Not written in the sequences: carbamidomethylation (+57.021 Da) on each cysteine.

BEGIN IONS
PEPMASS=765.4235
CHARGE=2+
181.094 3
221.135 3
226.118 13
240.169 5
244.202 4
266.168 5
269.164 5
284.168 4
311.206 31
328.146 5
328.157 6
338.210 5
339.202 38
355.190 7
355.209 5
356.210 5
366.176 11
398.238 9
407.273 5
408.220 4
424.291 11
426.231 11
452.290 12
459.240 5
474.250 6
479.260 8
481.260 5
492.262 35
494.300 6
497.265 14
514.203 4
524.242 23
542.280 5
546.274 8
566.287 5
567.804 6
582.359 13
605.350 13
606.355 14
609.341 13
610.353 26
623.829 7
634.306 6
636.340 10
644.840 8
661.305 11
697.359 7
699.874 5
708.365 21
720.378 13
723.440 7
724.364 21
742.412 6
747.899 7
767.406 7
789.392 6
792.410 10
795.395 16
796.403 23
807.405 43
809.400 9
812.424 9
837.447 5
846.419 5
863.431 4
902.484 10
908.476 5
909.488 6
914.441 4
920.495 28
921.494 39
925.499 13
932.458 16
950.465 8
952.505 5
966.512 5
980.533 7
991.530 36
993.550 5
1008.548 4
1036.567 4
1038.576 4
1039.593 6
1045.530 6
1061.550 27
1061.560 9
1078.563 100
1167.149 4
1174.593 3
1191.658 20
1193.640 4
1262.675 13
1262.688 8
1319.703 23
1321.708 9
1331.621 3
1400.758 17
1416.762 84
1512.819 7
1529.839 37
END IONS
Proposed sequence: LPGALSALSDLHAHK [firm]
Elemental formula: C68H112N20O20; Calculated mass: 1528.8362 Da; Mass error: -2.4 ppm; Intensity explained: 55%; Bond coverage: 13 of 14; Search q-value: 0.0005; Specificity: one end was not made by the enzyme; Residues whose order the peaks leave open: H14-K15
Peak labels: internal-PGA 226.12, a_3 240.17, y_2 284.17, a_4 311.21, b_4 339.20, y_3 355.21, internal-DLH 366.18, a_5 424.29, internal-PGALS 426.23, b_5 452.29, y_4 492.26, a_7 582.36, y_5 605.35, b_7 610.35, y_14-H2O(2+) 699.87, y_6 720.38, b_8 723.44, y_7-H2O 789.39, y_7 807.41, y_8-H2O 902.48, y_8 920.50, b_10 925.50, y_9 991.53, b_11 1038.58, y_10-NH3 1061.55, y_10 1078.56, y_11 1191.66, y_12 1262.69, y_13 1319.70, y_14 1416.76, precursor 1529.84

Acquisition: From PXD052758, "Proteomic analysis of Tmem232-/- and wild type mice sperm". The sample analysed here came from Mus musculus. The sample: material: sperm from caudal epididymis; time: 8 weeks old; multiplexed genotypes: Tmem232 knockout and wild type. Proteolysis was carried out with trypsin. Analysis was carried out on timsTOF Pro. These are deconvoluted peaks, so an ion of higher charge, the precursor included, can appear at its 1+ m/z.